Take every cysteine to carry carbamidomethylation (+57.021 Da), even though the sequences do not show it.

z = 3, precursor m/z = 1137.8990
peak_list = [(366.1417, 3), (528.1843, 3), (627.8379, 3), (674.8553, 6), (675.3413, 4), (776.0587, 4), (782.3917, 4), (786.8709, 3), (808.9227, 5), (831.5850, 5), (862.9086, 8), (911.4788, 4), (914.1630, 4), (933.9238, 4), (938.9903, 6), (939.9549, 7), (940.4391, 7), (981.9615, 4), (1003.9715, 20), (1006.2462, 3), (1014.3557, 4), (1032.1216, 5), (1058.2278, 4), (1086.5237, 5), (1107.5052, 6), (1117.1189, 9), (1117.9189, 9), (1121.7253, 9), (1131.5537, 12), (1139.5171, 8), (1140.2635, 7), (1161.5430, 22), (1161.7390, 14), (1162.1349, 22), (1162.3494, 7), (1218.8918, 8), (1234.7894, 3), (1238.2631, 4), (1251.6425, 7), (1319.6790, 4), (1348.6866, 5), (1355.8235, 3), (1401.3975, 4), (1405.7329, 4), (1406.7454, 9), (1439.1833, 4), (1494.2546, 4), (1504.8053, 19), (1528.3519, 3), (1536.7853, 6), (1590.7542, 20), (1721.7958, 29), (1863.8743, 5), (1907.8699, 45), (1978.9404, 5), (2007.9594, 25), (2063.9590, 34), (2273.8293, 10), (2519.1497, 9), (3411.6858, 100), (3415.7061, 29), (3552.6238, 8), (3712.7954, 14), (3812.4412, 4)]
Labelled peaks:
ion	m/z
y11	1251.6425
y12 +P	1348.6866
y12^2+	674.8553
y13 +G	1405.7329
y14 +V	1504.8053
y16^2+ +MW	911.4788
b14	1590.7542
b15 +M	1721.7958
b16 +W	1907.8699
b17^2+ +V	1003.9715
b18 +G	2063.9590
b7-18	782.3917
b14-18^2+	786.8709
Leading candidate: LHESHPVFTEIGENMWVGPVEDFTVTTAIR
Est. probability: 60%
Other candidates: none of these 40%
Neutral mass: 3410.675 Da

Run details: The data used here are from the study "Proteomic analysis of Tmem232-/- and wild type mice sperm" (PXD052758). The sample originates from Mus musculus. Recorded for this sample: material: sperm from caudal epididymis; time: 8 weeks old; multiplexed genotypes: Tmem232 knockout and wild type. The digestion used trypsin. Data were collected on timsTOF Pro. Multiply charged fragments may be listed at their singly charged m/z, since the data were charge-deconvoluted.